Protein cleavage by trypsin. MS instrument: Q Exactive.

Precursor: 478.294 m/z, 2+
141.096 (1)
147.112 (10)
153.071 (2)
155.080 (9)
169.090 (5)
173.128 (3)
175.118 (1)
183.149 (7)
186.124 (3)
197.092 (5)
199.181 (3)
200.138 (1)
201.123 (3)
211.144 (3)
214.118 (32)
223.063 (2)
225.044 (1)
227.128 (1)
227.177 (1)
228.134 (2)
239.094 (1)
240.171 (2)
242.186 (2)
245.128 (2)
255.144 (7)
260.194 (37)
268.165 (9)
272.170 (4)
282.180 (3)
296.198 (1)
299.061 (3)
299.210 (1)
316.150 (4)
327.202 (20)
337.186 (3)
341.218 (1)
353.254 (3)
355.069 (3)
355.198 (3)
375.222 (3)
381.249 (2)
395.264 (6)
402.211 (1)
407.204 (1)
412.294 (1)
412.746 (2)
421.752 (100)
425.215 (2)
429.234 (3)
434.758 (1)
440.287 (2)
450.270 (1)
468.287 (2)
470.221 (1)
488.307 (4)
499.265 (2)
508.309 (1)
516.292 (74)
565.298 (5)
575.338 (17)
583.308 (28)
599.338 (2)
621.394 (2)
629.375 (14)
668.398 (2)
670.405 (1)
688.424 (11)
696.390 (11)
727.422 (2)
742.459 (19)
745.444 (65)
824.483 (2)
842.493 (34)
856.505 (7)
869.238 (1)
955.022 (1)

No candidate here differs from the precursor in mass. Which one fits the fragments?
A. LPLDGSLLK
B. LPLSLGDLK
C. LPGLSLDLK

It's C: LPGLSLDLK.

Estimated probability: 99%
Peak labels: 147.112 y1, 155.080 int PG, 173.128 int LS-CO, 183.149 a2, 201.123 int LS, 211.144 b2, 240.171 a3, 242.186 y2-H2O, 260.194 y2, 268.165 b3, 316.150 int SLD, 353.254 a4, 355.198 int PGLS, 375.222 y3, 381.249 b4, 412.746 y8-H2O++, 421.752 y8++, 429.234 int LSLD, 450.270 b5-H2O, 488.307 y4, 575.338 y5, 583.308 int PGLSLD, 668.398 a7, 688.424 y6, 696.390 b7, 745.444 y7, 824.483 y8-H2O, 842.493 y8